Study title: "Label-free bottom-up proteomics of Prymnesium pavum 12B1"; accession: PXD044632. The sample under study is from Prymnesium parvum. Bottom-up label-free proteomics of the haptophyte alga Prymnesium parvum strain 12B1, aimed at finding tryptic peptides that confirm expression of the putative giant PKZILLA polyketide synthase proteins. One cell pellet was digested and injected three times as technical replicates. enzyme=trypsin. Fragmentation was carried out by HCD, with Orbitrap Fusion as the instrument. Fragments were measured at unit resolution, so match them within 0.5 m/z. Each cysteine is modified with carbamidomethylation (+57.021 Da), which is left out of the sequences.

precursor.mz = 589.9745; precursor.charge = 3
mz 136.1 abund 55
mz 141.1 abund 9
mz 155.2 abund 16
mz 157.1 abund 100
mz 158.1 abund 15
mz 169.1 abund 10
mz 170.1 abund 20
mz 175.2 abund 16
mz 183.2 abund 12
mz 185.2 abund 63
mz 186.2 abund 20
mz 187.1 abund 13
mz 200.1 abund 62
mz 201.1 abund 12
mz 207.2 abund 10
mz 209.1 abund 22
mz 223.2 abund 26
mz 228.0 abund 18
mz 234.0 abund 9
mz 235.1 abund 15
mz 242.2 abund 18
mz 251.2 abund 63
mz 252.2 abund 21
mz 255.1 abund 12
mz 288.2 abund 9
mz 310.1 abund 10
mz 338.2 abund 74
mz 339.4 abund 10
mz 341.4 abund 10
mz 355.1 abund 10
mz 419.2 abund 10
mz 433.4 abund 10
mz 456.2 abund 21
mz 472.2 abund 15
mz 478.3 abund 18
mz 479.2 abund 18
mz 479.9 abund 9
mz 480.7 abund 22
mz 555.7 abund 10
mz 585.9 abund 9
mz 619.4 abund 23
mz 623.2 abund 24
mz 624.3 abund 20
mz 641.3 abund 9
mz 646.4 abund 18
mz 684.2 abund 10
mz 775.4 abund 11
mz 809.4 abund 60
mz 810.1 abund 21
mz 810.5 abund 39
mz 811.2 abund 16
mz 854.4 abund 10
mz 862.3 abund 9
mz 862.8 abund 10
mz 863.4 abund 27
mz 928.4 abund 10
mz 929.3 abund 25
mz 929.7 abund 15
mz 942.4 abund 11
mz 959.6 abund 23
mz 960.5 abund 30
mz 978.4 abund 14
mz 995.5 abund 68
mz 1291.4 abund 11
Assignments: 456.2 [y4], 619.4 [y5 +Y], 310.1 [y5++], 862.3 [y8 +GSV], 959.6 [y9 +P], 480.7 [y9++], 228.0 [b2 +NI], 341.4 [b3 +L], 478.3 [b4 +H], 646.4 [b6 +PA], 809.4 [b7 +Y], 200.1 [a2], 288.2 [b5++ or y8+++], 136.1 [Y immonium]
Possible sequences:
  NILHPAYPGSVYHATK (confidence 0.99)
Modifications: none | Calculated monoisotopic mass: 1766.9104 Da | Mass error: -4.9 ppm | Share of listed intensity explained: 25% | Bond coverage: 8 of 15 | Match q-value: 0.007 | From protein: NAD-dependent epimerase/dehydratase domain-containing protein (AB1Y20_016626, A0AB34ID10) | Protein's organism: Prymnesium parvum | Order taken from the database: N1-I2, P5-A6, G9-V11, H13-K16